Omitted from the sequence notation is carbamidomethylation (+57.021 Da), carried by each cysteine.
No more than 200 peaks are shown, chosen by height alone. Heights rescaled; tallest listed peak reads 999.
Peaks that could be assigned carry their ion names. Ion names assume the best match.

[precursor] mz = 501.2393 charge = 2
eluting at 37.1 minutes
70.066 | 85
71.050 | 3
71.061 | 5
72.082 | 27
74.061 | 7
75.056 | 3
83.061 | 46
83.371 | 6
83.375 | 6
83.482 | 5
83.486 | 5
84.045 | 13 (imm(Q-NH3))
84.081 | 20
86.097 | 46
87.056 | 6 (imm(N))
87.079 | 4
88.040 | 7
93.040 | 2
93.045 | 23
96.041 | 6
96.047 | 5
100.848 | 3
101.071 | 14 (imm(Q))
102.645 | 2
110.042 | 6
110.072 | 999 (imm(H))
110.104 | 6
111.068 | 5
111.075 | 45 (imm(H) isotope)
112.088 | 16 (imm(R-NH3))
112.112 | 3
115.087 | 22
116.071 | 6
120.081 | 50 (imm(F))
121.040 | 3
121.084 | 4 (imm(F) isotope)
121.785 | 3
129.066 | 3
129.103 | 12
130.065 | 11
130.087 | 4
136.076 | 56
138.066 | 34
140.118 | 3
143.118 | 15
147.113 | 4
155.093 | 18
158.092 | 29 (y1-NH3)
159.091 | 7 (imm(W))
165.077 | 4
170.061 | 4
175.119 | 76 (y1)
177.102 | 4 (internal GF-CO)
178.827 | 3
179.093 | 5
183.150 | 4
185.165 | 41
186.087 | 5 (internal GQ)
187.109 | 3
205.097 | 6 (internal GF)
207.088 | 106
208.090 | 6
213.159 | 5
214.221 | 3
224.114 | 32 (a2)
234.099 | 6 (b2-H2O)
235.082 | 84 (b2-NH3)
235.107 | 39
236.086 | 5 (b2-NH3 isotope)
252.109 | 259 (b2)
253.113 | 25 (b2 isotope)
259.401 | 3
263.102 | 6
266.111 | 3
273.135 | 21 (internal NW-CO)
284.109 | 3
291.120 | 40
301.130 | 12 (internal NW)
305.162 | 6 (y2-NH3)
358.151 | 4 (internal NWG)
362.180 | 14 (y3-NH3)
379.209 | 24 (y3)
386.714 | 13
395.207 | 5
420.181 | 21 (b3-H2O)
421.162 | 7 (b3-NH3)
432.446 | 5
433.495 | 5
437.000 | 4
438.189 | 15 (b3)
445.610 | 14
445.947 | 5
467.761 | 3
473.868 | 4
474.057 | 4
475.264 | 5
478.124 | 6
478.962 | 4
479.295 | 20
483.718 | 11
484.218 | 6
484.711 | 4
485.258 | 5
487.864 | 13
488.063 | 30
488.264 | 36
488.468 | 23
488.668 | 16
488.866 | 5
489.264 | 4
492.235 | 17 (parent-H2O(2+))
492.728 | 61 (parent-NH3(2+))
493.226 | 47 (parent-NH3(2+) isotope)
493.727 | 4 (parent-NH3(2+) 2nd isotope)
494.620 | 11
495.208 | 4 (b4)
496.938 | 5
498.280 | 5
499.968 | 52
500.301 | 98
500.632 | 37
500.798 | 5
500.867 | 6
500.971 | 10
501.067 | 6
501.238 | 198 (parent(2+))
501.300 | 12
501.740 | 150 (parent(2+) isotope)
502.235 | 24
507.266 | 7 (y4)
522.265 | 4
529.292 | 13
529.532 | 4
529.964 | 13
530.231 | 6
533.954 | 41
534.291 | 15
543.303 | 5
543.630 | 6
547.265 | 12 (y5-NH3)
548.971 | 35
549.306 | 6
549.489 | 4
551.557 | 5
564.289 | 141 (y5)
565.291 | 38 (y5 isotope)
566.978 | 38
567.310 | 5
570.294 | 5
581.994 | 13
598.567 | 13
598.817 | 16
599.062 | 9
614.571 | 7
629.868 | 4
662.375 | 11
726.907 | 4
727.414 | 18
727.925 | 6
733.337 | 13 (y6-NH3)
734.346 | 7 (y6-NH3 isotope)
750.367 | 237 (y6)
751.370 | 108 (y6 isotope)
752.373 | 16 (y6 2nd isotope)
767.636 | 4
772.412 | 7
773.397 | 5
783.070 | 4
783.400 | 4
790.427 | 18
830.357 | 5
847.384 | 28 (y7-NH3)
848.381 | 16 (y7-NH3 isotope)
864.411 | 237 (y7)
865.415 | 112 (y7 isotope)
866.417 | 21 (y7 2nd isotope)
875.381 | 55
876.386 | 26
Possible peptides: {"HNWGQGFR": 0.99}
PTMs: none; Elemental formula: C45H60N16O11; Monoisotopic mass: 1000.4627 Da; Matched intensity: 65%; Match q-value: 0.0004; Observed mass: 1000.464 Da; Residues whose order the peaks leave open: G6-F7

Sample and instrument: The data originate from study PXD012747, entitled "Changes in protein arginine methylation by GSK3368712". Organism of origin: Homo sapiens. Protease used: trypsin. Peptides were fragmented with HCD.